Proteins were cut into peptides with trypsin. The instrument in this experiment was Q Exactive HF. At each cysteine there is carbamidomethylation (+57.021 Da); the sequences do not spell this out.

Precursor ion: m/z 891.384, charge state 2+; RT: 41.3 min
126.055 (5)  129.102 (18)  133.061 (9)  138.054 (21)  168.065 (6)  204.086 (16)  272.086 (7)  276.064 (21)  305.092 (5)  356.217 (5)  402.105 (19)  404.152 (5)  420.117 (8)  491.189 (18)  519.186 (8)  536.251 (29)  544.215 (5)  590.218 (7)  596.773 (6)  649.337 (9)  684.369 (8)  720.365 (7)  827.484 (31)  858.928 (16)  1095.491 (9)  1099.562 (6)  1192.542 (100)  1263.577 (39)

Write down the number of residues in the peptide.
It contains 17 residues.

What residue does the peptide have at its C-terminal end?
Lysine, symbol K.

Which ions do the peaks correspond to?
536.25 y5; 649.34 y6; 720.37 y7; 1095.49 y10; 1192.54 y11; 596.77 y11²⁺; 1263.58 y12; 276.06 b2; 420.12 b4; 519.19 b5; 590.22 b6; 129.10 y1-H2O; 402.11 b4-H2O; 491.19 a5; 305.09 internal-CSG; 544.22 internal-PTCNA

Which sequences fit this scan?
DCSGVAPTCNAICASAK, 99%

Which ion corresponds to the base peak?
The m/z 1192.542 peak is y11, meaning the last 11 residues (PTCNAICASAK), charge 1+.

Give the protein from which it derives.
Uncharacterized protein (DPMN_080778, A0A9D3YV76), residues 20 to 36.